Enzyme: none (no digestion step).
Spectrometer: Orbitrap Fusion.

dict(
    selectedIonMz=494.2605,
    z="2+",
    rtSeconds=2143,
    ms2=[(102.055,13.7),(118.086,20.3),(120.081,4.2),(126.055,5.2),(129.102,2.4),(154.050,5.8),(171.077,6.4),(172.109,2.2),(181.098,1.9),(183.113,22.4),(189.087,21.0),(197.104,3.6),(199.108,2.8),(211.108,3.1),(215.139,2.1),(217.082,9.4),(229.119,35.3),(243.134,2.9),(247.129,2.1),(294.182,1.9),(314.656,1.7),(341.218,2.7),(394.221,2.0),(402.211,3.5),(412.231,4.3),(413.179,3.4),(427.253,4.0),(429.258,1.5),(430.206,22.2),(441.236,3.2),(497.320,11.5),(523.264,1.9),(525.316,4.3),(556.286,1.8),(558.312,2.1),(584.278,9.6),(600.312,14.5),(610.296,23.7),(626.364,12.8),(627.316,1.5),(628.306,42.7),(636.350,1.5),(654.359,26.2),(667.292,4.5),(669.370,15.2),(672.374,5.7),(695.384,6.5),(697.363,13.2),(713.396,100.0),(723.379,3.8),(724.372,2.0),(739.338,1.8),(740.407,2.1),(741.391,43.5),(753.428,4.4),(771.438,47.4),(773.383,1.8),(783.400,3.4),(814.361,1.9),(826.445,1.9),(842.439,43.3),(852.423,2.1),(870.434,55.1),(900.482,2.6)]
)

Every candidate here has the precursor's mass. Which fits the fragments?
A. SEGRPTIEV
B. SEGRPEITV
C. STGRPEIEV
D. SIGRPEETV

Candidate A: SEGRPTIEV. A count of matched b and y ions gives 11 for A, 7 for B, 9 for C and 3 for D.

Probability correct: 0.99
Matched peaks:
mz,ion
118.086,y1
247.129,y2
558.312,y5
771.438,y7
900.482,y8
217.082,b2
430.206,b4
628.306,b6
314.656,b6^2
741.391,b7
870.434,b8
229.119,y2-H2O
753.428,y7-H2O
413.179,b4-NH3
610.296,b6-H2O
723.379,b7-H2O
852.423,b8-H2O
189.087,a2
402.211,a4
600.312,a6
713.396,a7
842.439,a8
181.098,internal-PT-H2O
199.108,internal-PT
215.139,internal-TI
243.134,internal-IE
412.231,internal-GRPT
441.236,internal-PTIE
102.055,Imm-E